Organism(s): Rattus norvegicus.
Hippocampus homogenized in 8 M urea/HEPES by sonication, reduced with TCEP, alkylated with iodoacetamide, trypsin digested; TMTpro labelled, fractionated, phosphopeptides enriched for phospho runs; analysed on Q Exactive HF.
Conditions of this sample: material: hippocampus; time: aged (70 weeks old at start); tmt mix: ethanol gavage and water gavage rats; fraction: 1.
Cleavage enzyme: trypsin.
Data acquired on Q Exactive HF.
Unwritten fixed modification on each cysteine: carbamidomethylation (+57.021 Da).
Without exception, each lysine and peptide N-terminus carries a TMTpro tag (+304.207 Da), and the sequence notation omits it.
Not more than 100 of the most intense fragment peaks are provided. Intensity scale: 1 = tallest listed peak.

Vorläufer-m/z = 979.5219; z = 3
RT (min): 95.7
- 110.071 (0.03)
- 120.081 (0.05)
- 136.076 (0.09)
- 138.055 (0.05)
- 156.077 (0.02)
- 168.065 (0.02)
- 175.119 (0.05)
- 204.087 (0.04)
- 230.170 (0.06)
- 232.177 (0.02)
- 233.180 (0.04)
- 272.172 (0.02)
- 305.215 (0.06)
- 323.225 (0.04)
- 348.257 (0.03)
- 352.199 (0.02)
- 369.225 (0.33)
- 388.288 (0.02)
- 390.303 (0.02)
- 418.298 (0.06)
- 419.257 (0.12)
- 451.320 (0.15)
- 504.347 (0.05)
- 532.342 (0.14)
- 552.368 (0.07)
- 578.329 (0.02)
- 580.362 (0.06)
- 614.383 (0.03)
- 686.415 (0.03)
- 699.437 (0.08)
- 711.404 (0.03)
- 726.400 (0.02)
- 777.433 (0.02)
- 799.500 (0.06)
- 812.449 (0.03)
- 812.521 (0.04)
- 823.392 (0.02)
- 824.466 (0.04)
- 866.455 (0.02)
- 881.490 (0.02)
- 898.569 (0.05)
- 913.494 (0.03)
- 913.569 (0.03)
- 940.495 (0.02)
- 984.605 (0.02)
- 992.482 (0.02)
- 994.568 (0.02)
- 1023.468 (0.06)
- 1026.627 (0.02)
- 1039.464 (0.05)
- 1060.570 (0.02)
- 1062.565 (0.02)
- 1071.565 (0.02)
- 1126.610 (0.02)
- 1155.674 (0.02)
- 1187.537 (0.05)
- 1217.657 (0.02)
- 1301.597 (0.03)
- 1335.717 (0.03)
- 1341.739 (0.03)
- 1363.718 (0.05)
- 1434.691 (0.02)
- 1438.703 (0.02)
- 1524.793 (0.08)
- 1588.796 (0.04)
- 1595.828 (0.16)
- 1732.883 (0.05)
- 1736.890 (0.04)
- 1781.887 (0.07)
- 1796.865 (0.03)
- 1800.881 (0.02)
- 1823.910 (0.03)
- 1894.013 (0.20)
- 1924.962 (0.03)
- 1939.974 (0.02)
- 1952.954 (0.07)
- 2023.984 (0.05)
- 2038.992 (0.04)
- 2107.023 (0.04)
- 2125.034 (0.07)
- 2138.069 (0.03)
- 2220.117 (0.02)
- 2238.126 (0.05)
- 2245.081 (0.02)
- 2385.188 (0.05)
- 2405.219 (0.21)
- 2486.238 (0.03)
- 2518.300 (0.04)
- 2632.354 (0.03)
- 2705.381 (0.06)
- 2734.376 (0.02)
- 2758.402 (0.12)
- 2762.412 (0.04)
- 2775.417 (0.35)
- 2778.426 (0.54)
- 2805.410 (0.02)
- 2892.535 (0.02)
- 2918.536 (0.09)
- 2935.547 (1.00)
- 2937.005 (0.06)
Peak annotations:
| m/z | ion |
|---|---|
| 120.081 | imm F |
| 305.215 | tag ion |
| 419.257 | b1 |
| 451.320 | y1 |
| 504.347 | a2 |
| 532.342 | b2 |
| 552.368 | y2 |
| 686.415 | b4 |
| 699.437 | y3 |
| 799.500 | b5 |
| 812.521 | y4 |
| 898.569 | b6 |
| 913.569 | y5 |
| 984.605 | y6 |
| 1026.627 | b7 |
| 1155.674 | b8 |
| 1341.739 | b10 |
| 1595.828 | y11 |
| 1781.887 | y13 |
| 1823.910 | b14 |
| 1924.962 | a15 |
| 1952.954 | b15 |
| 2023.984 | b16 |
| 2038.992 | y15 |
| 2107.023 | b17-18 |
| 2125.034 | b17 |
| 2138.069 | y16 |
| 2220.117 | b18-18 |
| 2238.126 | b18 |
| 2385.188 | b19 |
| 2405.219 | y19 |
| 2486.238 | b20 |
| 2518.300 | y20 |
Match: NLPGLVQEGEPFSEEATLFTK with a sodium ion in place of a proton (+21.982 Da) (unlocalised) (prob. 0.90)
Observed mass: 2935.544 Da